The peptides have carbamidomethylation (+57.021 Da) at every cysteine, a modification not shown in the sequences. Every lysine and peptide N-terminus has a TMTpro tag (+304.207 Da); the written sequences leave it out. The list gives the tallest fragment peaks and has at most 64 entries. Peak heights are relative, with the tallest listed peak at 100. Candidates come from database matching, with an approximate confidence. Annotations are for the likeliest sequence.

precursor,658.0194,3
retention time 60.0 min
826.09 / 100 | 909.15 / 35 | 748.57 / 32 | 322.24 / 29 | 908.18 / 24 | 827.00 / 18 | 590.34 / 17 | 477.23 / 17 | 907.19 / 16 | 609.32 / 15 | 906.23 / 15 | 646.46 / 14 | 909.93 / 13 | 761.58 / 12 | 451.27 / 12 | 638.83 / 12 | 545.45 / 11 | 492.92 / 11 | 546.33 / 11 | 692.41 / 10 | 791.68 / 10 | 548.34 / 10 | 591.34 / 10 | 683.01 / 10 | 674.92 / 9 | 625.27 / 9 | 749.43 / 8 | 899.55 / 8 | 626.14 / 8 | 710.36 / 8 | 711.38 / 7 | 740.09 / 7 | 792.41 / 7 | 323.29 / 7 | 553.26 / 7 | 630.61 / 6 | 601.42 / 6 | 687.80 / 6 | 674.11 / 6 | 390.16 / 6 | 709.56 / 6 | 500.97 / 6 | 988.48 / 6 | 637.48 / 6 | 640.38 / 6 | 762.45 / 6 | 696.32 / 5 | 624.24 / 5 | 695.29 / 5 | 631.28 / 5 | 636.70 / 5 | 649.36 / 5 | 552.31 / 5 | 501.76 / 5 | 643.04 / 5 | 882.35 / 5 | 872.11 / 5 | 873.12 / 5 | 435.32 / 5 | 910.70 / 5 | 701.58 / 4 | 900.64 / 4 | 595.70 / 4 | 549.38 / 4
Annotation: 322.24 -> y(2), 492.92 -> y(5)²⁺, 748.57 -> y(9)²⁺, 477.23 -> b(2), 590.34 -> b(3), 988.48 -> b(6), 826.09 -> b(9)²⁺, 899.55 -> b(10)²⁺, 683.01 -> y(8)-H2O²⁺
Plausible peptides:
- GDIPWDDKDFR, confident, 98%
Modified residues: only the fixed ones
Formula: C77[13C]14H136N18[15N]4O26
Precursor error: +0.8 ppm
Matched intensity: 33%
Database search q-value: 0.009
Protein: Mitochondrial inner membrane m-AAA protease component AFG3L2 (AFG3L2, Q9Y4W6)
Protein positions: 134-144
Measured neutral mass: 1971.036 Da
Order not shown by the fragments: G1-D2, P4-D6, D7-D9

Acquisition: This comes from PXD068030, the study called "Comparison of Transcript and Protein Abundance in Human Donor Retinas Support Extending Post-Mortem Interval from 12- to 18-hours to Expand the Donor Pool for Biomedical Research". Species sampled: Homo sapiens. Recorded for this sample: material: retina (macular punch inferior to fovea); mixed in multiplex: post-mortem interval 12 h and 18 h, 7 donors; fraction: high pH fraction 22% acetonitrile. The proteins underwent trypsin digestion. Fragmentation: CID; instrument: Orbitrap Eclipse. Low-resolution MS/MS; allow 0.5 m/z on fragment masses.